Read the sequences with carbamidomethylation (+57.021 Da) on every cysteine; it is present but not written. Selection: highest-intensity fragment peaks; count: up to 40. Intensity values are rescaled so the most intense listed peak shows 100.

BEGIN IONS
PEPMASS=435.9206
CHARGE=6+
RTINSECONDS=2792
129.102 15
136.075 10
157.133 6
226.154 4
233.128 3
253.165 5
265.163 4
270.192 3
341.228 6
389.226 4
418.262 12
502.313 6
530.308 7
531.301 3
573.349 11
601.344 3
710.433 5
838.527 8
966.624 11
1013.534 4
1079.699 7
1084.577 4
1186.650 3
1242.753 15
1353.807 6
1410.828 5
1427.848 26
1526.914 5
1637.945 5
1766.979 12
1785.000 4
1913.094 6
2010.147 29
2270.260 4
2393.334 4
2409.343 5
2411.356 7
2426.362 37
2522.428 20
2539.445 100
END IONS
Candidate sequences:
1) ALRPYPKEEVGQYLKKFRLFK 99%
Modified residues: none
Chemical formula: C125H196N32O29
Matched intensity: 84%
Neutral mass: 2609.480 Da
Ion assignments:
- 710.433: y5
- 838.527: y6
- 966.624: y7
- 1079.699: y8
- 1427.848: y11
- 1526.914: y12
- 1785.000: y14
- 1913.094: y15
- 2010.147: y16
- 2270.260: y18
- 2426.362: y19
- 2539.445: y20
- 341.228: b3
- 601.344: b5
- 1084.577: b9
- 129.102: y1-H2O
- 1353.807: y10-NH3
- 1410.828: y11-NH3
- 1637.945: y13-H2O
- 1766.979: y14-H2O
- 2409.343: y19-NH3
- 2522.428: y20-NH3
- 157.133: a2
- 573.349: a5
- 226.154: int. PK
- 270.192: int. LR
- 530.308: int. LRPY
- 136.075: immonium Y

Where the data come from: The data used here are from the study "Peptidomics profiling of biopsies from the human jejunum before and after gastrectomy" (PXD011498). Sample from Homo sapiens. Experimental condition: material: jejunum biopsy tissue; extract: peptides, guanidine HCl homogenate, acetonitrile precipitation, HLB solid phase extraction, reduced and alkylated. Digestion: none; peptides measured without protease treatment. Instrument | Q Exactive.